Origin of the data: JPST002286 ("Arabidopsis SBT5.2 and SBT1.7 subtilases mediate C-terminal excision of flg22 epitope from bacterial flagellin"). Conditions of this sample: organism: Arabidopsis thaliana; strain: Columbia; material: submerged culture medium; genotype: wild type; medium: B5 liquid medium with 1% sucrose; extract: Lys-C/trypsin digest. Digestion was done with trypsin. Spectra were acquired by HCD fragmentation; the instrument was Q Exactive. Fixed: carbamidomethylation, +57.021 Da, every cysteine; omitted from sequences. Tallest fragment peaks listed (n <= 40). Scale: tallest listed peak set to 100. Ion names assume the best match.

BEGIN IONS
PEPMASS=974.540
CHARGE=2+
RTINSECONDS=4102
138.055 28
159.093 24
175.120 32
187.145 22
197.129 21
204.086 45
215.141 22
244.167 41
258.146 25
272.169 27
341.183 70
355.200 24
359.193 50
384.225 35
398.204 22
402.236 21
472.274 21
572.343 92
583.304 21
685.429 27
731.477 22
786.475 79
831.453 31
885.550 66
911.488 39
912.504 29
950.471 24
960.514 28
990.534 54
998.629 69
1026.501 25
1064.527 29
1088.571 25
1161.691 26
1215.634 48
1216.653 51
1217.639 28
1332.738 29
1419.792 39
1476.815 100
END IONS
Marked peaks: 187.145 is internal IT-CO, 197.129 is internal IT-H2O, 215.141 is internal IT, 244.167 is y2+, 258.146 is b3+, 341.183 is b4-H2O+, 359.193 is b4+, 384.225 is y4-H2O+, 402.236 is y4+, 472.274 is b5+, 572.343 is y6+, 685.429 is y7+, 786.475 is y8+, 885.550 is y9+, 950.471 is b10+, 998.629 is y10+, 1161.691 is y11+, 1419.792 is y14+, 1476.815 is y15+
Interpretation: SGITLGSGNYIVTIGIGTPK
Estimated confidence: 99%
Modifications: none
Formula: C87H146N22O28
Monoisotopic mass: 1947.0677 Da
Cleavages seen: 12 of 19